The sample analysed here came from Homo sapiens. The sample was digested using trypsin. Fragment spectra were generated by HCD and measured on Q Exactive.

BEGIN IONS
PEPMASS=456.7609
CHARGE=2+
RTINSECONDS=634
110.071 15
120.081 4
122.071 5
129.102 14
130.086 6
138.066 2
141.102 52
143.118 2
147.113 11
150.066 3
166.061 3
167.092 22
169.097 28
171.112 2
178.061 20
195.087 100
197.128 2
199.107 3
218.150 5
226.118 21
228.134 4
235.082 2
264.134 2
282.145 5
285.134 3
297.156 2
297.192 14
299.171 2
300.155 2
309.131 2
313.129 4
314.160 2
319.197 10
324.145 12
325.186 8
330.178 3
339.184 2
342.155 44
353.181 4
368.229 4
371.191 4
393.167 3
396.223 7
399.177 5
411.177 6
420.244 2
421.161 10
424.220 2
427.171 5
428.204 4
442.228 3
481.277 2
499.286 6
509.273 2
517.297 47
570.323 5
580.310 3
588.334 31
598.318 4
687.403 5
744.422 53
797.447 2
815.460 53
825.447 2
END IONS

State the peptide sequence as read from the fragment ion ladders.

Precursor m/z 456.7609, charge 2+, neutral mass 911.507 Da.

Beginning at water plus a proton (19.018), read the y ions from the C-terminus:
y1 147.113: +128.095 = K
y2 218.150: +71.037 = A
y3 319.197: +101.047 = T
y4 420.244: +101.047 = T
y5 517.297: +97.053 = P
y6 588.334: +71.037 = A
y7 687.403: +99.069 = V
y8 744.422: +57.019 = G
y9 815.460: +71.038 = A
Spacing between the final y ion and MH+: 97.05 = P

Start at 1.007 (a proton) and follow the b series from the N-terminus:
b2 169.097: +168.090 = a gap that fits A + P (order open)
b3 226.118: +57.021 = G
b4 325.186: +99.068 = V
b5 396.223: +71.037 = A

The match is PAGVAPTTAK (calculated mass 911.508 Da).

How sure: very strong, 99%
Assigned peaks: 129.102 = y1-H2O | 130.086 = y1-NH3 | 141.102 = a2 | 143.118 = int(VA-CO) | 147.113 = y1 | 169.097 = b2 | 171.112 = int(VA) | 199.107 = int(PT) | 218.150 = y2 | 226.118 = b3 | 228.134 = int(AGV) | 282.145 = int(PTT-H2O) | 297.192 = a4 | 299.171 = int(AGVA) | 300.155 = int(PTT) | 319.197 = y3 | 325.186 = b4 | 368.229 = a5 | 371.191 = int(APTT) | 396.223 = b5 | 420.244 = y4 | 499.286 = y5-H2O | 517.297 = y5 | 570.323 = y6-H2O | 588.334 = y6 | 687.403 = y7 | 744.422 = y8 | 797.447 = y9-H2O | 815.460 = y9